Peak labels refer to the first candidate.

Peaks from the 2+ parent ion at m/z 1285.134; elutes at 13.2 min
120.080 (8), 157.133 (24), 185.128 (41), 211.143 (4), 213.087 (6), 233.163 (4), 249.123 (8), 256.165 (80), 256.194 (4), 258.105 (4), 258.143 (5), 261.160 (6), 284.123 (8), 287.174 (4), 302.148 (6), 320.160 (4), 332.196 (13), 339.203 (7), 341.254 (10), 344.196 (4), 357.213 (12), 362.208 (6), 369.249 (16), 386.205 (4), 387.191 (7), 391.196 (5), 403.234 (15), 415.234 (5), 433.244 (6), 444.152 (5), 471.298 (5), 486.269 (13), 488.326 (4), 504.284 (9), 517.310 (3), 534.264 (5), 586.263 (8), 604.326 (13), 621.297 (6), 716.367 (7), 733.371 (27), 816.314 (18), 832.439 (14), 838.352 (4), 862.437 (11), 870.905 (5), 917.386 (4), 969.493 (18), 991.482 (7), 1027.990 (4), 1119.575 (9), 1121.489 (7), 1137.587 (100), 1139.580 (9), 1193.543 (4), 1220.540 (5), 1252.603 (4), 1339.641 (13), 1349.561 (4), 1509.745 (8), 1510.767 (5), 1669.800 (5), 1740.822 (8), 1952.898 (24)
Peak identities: 604.326 y5, 733.371 y6, 832.439 y7, 969.493 y8, 1137.587 y10, 1252.603 y11, 1339.641 y12, 1509.745 y14, 1669.800 y15, 1740.822 y16, 870.905 y16(2+), 1952.898 y18, 185.128 b2, 256.165 b3, 369.249 b4, 258.143 y2-H2O, 386.205 y3-H2O, 387.191 y3-NH3, 1119.575 y10-H2O, 157.133 a2, 341.254 a4, 213.087 internal PD, 233.163 internal LF-CO, 249.123 internal FT, 258.105 internal QE, 261.160 internal LF, 284.123 internal PDA, 332.196 internal ALF, 344.196 internal LFT-H2O, 362.208 internal LFT, 433.244 internal ALFT, 444.152 internal PDAC[Carbamidomethyl], 534.264 internal PAHVE, 621.297 internal PAHVES, 120.080 imm F
First choice: AIALFTPDAC[Carbamidomethyl]GLSDPAHVESLQEK
Assignment confidence: 0.99
Other possibilities: none in contention
Calculated monoisotopic mass: 2568.2530 Da
Cleavages seen: 14 of 23
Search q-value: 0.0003
Measured neutral mass: 2568.253 Da
Residues whose order the peaks leave open: A1-I2, F5-T6, P7-D8, G11-L12, P15-A16, S20-K24

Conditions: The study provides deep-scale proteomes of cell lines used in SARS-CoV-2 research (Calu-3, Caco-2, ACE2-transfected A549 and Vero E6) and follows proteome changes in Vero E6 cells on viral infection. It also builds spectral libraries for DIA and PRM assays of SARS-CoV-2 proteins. The protease used was trypsin. MS instrument: Orbitrap Fusion Lumos.